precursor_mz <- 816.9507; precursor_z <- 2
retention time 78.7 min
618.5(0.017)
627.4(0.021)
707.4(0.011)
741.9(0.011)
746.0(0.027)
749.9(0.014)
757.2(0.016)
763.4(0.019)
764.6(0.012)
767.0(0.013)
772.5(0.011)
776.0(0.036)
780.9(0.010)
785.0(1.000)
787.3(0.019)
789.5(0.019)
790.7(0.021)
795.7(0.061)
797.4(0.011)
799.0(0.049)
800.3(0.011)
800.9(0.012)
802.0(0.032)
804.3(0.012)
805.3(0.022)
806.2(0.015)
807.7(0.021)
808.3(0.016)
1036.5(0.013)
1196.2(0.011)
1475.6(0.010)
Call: [TMT6plex]-PSAAGINLM[Oxidation]IGSTR
Confidence in the match: weak, 55%
Close rivals: other (weak, 45%)
Ions assigned: none

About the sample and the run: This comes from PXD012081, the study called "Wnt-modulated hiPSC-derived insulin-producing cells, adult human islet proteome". Species sampled: Homo sapiens. Protein digestion was performed with trypsin. The spectra come from Orbitrap Fusion, and fragmentation was by CID. Fragment masses are of low resolution, good to about 0.5 m/z.